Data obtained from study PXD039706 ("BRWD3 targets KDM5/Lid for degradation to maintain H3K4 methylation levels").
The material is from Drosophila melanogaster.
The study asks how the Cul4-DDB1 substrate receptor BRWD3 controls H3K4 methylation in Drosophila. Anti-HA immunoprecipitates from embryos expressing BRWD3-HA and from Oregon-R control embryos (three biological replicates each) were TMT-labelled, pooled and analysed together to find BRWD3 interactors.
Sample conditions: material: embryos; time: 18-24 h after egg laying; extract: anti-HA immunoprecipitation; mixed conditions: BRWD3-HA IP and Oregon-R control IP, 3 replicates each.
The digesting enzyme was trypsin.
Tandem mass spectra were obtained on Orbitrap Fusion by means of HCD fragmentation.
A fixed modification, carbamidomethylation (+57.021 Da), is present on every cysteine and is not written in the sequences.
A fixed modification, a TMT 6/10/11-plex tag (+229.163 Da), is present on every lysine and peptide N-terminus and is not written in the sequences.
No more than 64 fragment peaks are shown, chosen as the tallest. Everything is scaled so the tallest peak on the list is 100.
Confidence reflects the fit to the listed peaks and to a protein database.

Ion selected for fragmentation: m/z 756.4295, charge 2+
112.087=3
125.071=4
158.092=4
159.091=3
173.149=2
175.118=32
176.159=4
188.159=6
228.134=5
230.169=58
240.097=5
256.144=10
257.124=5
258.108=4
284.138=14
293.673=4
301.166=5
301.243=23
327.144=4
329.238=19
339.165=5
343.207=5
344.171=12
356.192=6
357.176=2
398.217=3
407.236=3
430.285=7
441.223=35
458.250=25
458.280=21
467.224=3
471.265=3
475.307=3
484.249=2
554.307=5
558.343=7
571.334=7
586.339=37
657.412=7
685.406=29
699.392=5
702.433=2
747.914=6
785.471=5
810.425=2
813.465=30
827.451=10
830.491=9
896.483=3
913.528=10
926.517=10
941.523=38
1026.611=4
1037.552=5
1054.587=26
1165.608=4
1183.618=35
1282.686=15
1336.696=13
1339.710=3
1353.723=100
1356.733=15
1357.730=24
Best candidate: VEQVQQLPWR
Confidence: confident, 99%
Chemical formula: C66[13C]4H111N18[15N]O18
Monoisotopic mass: 1510.8459 Da
Precursor error: -1.0 ppm
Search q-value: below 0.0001
Protein match: Female sterile (1) M3 (fs(1)M3, Q9W451)
Residues: 1147-1156
Species: Drosophila melanogaster
What each peak is: 175.118: y1, 458.250: y3, 571.334: y4, 699.392: y5, 827.451: y6, 926.517: y7, 1183.618: y9, 329.238: b1, 458.280: b2, 586.339: b3, 685.406: b4, 813.465: b5, 941.523: b6, 158.092: y1-NH3, 344.171: y2-NH3, 441.223: y3-NH3, 554.307: y4-NH3, 810.425: y6-NH3, 1037.552: y8-NH3, 1165.608: y9-H2O, 301.243: a1, 430.285: a2, 558.343: a3, 657.412: a4, 785.471: a5, 913.528: a6, 747.914: p-NH3²⁺, 228.134: internal QV, 240.097: internal EQ-H2O, 256.144: internal PW-CO, 257.124: internal QQ, 258.108: internal EQ, 284.138: internal PW, 339.165: internal EQV-H2O, 356.192: internal QVQ, 357.176: internal EQV, 484.249: internal QVQQ, 112.087: immonium R-NH3, 159.091: immonium W, 230.169: cleaved tag